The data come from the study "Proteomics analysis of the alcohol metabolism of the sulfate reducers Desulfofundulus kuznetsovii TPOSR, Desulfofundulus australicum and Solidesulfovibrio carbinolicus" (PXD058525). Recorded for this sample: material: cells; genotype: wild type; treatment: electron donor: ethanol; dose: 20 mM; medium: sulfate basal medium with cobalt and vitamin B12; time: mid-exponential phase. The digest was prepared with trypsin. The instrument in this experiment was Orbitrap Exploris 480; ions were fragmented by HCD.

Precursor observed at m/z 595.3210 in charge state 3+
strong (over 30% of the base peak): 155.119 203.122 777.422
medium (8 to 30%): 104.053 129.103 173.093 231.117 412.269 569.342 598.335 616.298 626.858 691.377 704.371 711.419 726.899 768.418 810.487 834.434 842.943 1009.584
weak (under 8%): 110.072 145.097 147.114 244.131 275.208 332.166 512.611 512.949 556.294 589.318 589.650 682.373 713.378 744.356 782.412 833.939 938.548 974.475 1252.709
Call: VMTAEDKAQVIGEHKK [very high]
Precursor error: +6.4 ppm
Share of listed intensity explained: 83%
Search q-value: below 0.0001
Precursor neutral mass: 1782.941 Da
Interpreted peaks: 104.053: immonium M, 110.072: immonium H, 129.103: y1-H2O, 145.097: int TA-CO, 147.114: y1, 173.093: int TA, 203.122: a2, 231.117: b2, 244.131: int DK, 275.208: y2, 332.166: b3, 412.269: y3, 569.342: y10^2+, 589.318: precursor-H2O^3+, 589.650: precursor-NH3^3+, 598.335: y5, 626.858: y11^2+, 682.373: y12-H2O^2+, 691.377: y12^2+, 711.419: y6, 726.899: y13^2+, 768.418: y14-H2O^2+, 777.422: y14^2+, 810.487: y7, 833.939: y15-H2O^2+, 834.434: y15-NH3^2+, 842.943: y15^2+, 938.548: y8, 974.475: b9, 1009.584: y9, 1252.709: y11